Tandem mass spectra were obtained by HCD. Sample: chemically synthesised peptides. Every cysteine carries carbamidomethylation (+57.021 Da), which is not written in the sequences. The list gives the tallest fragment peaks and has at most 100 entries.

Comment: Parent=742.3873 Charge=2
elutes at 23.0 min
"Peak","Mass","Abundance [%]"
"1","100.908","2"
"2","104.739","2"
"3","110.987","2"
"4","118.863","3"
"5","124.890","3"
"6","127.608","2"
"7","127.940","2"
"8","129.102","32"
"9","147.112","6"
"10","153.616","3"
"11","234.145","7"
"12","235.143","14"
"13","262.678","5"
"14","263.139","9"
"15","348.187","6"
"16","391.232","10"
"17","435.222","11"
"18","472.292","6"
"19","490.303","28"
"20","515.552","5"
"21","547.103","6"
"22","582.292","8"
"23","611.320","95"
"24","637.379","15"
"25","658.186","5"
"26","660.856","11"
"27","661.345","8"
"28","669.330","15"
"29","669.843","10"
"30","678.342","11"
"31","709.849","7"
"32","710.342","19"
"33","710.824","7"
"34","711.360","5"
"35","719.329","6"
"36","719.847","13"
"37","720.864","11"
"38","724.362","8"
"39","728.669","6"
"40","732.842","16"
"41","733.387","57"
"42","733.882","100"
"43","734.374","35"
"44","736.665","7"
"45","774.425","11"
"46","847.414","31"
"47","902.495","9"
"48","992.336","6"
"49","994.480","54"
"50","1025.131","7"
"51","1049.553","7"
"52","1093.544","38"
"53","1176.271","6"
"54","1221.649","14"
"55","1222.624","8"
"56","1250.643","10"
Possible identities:
1. YVKVFHQFSNSK | 99%
PTMs: none | Elemental formula: C70H102N18O18 | Calculated mass: 1482.7619 Da | Error: -1.3 ppm | Share of listed intensity explained: 74% | Precursor neutral mass: 1482.760 Da | Order not shown by the fragments: none
Interpreted peaks: 129.102 y1-H2O, 147.112 y1, 234.145 y2, 235.143 a2, 263.139 b2, 348.187 y3, 391.232 b3, 435.222 y4, 472.292 b4-H2O, 490.303 b4, 582.292 y5, 611.320 y10^2, 637.379 b5, 660.856 y11^2, 669.330 b11^2, 710.342 y6, 733.387 p-H2O^2, 733.882 p-NH3^2, 774.425 b6, 847.414 y7, 902.495 b7, 994.480 y8, 1049.553 b8, 1093.544 y9, 1221.649 y10, 1250.643 b10